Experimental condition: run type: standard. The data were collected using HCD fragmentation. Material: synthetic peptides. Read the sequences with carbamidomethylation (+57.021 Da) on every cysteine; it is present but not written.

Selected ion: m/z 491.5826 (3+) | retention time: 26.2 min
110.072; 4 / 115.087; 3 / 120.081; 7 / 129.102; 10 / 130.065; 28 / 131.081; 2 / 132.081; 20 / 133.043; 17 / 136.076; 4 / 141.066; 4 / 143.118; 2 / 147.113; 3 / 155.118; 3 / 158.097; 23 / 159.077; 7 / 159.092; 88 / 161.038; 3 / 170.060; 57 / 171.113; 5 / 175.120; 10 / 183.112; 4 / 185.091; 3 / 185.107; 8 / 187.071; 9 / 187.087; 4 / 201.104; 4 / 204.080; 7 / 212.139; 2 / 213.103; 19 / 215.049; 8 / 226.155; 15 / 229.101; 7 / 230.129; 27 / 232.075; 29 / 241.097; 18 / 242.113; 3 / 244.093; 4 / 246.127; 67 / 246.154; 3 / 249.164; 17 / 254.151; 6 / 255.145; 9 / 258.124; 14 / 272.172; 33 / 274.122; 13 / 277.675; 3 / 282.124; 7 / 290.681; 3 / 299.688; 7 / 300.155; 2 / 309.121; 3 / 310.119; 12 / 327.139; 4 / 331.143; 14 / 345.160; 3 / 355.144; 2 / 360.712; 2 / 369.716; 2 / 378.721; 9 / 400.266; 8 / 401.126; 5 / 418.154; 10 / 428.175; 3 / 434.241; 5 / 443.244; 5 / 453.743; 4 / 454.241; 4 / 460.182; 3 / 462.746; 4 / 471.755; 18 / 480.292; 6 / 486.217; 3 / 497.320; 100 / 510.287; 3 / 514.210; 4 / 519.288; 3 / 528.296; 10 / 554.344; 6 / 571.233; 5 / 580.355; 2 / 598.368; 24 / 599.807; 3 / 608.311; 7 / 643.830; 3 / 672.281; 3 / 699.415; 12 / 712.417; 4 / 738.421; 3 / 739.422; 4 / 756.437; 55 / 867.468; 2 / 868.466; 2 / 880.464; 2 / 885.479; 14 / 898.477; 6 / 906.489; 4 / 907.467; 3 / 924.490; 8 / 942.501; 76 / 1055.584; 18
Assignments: 131.081 = internal-GT-CO; 133.043 = imm(C(cam)); 141.066 = internal-GT-H2O; 143.118 = internal-LG-CO; 159.077 = internal-GT; 159.092 = imm(W); 171.113 = internal-LG; 175.120 = y1+; 187.071 = internal-GE; 204.080 = internal-AC-CO; 226.155 = internal-PK; 230.129 = a2+; 232.075 = internal-AC; 244.093 = internal-GEG; 246.127 = internal-CL-CO; 249.164 = y4++; 255.145 = y2-NH3+; 258.124 = b2+; 272.172 = y2+; 274.122 = internal-CL; 290.681 = y5-H2O++; 299.688 = y5++; 300.155 = internal-LGE; 331.143 = internal-CLG; 345.160 = internal-ACL; 369.716 = y7-H2O++; 378.721 = y7++; 400.266 = y3+; 418.154 = b3+; 434.241 = y8-H2O++; 443.244 = y8++; 462.746 = y9-H2O++; 471.755 = y9++; 480.292 = y4-NH3+; 497.320 = y4+; 519.288 = y10-H2O++; 528.296 = y10++; 580.355 = y5-H2O+; 598.368 = y5+; 608.311 = y11++; 643.830 = y12++; 699.415 = y6+; 738.421 = y7-H2O+; 756.437 = y7+; 867.468 = y8-H2O+; 868.466 = y8-H2O+ isotope; 885.479 = y8+; 924.490 = y9-H2O+; 942.501 = y9+; 1055.584 = y10+
Assignment: WACLGEGTTPKPR
Confidence: 0.99
PTMs: only the fixed ones
Elemental formula: C64H101N19O19S
Error: +1.2 ppm
Explained intensity: 69%
Backbone bonds with an ion: 12 of 12